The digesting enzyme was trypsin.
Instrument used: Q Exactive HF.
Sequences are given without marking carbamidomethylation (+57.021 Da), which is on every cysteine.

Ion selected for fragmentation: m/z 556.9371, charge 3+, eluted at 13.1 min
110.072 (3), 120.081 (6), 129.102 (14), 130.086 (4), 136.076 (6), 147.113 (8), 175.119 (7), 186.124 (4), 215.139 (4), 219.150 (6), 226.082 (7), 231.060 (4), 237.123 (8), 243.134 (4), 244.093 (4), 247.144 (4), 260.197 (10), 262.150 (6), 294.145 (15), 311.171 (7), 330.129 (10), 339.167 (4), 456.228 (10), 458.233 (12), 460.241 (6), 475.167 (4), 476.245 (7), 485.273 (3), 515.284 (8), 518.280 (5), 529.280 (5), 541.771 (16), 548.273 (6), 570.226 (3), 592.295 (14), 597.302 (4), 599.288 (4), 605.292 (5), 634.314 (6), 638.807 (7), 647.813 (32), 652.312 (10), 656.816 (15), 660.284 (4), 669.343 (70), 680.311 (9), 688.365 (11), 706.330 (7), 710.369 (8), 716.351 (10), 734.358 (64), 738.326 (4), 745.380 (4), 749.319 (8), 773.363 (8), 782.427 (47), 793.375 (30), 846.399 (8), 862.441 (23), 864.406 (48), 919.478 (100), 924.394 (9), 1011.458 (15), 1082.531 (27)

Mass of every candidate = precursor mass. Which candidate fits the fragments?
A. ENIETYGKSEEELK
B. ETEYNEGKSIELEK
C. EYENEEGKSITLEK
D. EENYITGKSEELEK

Option A, ENIETYGKSEEELK.

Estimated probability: 99%
Peak labels: 919.478 y8, 734.358 y6, 647.813 y11-H2O^2, 1082.531 y9, 862.441 y7, 541.771 y9^2, 656.816 y11^2, 592.295 y10^2, 129.102 y1-H2O, 716.351 y6-H2O, 260.197 y2, 147.113 y1, 226.082 b2-H2O, 136.076 imm(Y), 460.241 y8^2, 518.280 y4, 475.167 internal SEEE, 130.086 y1-NH3, 186.124 internal GK, 215.139 internal IE-CO, 244.093 b2, 339.167 b3-H2O, 243.134 internal IE